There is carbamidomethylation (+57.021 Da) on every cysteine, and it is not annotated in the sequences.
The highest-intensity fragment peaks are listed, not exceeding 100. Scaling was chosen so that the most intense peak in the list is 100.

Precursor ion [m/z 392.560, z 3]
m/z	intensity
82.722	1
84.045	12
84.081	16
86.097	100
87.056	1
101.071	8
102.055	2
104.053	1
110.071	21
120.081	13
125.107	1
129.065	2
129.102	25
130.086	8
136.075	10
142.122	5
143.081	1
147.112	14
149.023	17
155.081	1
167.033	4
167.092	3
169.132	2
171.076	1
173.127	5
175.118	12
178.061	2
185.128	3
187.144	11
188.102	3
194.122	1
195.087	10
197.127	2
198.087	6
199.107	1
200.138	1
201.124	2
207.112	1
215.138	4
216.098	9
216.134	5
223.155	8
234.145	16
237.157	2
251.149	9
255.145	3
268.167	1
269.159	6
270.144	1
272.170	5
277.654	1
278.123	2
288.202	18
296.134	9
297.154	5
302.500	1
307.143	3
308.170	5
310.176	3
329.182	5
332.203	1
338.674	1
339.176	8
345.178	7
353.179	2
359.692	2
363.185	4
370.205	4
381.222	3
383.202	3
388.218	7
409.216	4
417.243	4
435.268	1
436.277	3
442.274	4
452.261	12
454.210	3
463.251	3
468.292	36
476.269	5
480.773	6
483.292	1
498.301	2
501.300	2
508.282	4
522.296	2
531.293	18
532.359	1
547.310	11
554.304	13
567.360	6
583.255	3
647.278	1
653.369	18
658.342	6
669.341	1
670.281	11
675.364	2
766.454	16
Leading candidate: SKATIQALESK
Match probability: 99%
Chemical formula: C50H90N14O18
Calculated monoisotopic mass: 1174.6558 Da
Bond coverage: 8 of 10
Observed mass: 1174.658 Da
Residues whose order the peaks leave open: S1-K2, A3-T4
Ion assignments:
y1: 147.112
y2: 234.145
y3: 363.185
y4: 476.269
y5: 547.310
y6: 675.364
y9++: 480.773
b2: 216.134
b4: 388.218
b5: 501.300
y1-H2O: 129.102
y1-NH3: 130.086
y3-H2O: 345.178
y6-NH3: 658.342
y6-H2O++: 329.182
b2-NH3: 199.107
b3-H2O: 269.159
b3-NH3: 270.144
b4-H2O: 370.205
b5-H2O: 483.292
b9-NH3++: 463.251
immonium E-H2O: 84.045
immonium K-NH3: 84.081
immonium L/I: 86.097
immonium Q: 101.071
immonium E: 102.055
Probably co-isolated: ITGHLVHELR, charge 3, m/z 392.23; its peaks: y1 175.118, b2 215.138, y2 288.202, b4 409.216, y3 417.243, y4 554.304, y5 653.369, y6 766.454

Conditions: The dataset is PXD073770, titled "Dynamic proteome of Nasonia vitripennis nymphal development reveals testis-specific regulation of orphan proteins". Sample source (organism): Nasonia vitripennis. Digestion protease: trypsin. Measured on Q Exactive HF.